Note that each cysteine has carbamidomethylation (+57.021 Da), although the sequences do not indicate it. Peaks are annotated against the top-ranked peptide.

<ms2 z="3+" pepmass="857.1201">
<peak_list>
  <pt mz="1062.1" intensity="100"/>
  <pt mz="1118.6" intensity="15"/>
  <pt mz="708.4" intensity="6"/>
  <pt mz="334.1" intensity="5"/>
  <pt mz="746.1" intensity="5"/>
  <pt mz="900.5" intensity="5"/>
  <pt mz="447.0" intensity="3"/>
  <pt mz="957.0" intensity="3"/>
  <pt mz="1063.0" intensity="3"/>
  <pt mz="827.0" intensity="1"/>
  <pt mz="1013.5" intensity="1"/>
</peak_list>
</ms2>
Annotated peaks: 900.5 = y16²⁺, 957.0 = y17²⁺ +I, 1062.1 = y19²⁺ +PI, 708.4 = y19³⁺, 1118.6 = y20²⁺ +I, 746.1 = y20³⁺, 334.1 = b2 +FW, 447.0 = b3 +I
Peptide matches:
1. FWIPIIFQDDLAQVAASHLQEK (strong)
Modifications: none
Chemical formula: C121H181N29O33
Calculated monoisotopic mass: 2568.3377 Da
Matched intensity: 96%
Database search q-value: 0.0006
Measured neutral mass: 2568.338 Da

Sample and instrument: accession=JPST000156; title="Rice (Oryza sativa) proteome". The sample was obtained from Oryza sativa. Conditions of this sample: material: undifferentiated cultured cells; extract: tryptic digest. Proteins were digested with trypsin. Spectra were acquired on LTQ Orbitrap. Fragments were measured at unit resolution, so match them within 0.5 m/z.